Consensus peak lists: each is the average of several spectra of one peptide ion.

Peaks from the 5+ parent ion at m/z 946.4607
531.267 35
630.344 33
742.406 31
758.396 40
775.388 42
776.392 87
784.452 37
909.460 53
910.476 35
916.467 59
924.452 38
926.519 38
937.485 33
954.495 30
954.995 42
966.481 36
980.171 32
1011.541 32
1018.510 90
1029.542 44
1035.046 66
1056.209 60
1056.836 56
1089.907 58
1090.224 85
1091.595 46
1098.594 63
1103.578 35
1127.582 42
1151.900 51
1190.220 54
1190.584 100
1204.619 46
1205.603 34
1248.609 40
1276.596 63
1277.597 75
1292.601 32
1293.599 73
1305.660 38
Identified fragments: 1018.510 -> y25³⁺, 1090.224 -> b29³⁺, 1035.046 -> y16²⁺, 1056.209 -> y26³⁺, 916.467 -> b8, 1089.907 -> y27³⁺, 1190.220 -> y30³⁺, 909.460 -> y14²⁺, 1151.900 -> y29³⁺, 1204.619 -> y9, 1029.542 -> b9, 1248.609 -> y20²⁺, 758.396 -> b6, 966.481 -> y15²⁺, 1103.578 -> y8, 531.267 -> y12³⁺, 1205.603 -> y9 M+1, 1011.541 -> b9-H2O, 980.171 -> y24³⁺
Proposed sequence: MQKEQLSALMDGETLDSELLNELAHNPEMQKTWESYHLIR
Probability: 0.90
Molecular formula: C204H323N55O68S3
Explained intensity: 48%
Cleavages seen: 17 of 39
Stretches of unproven order: M1-L6, S7-A8, G12-E13, S17-L20, N21-A24, P27-E28, Q30-K31, W33-R40

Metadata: The sample was sourced from Escherichia coli. Fragmentation technique: HCD.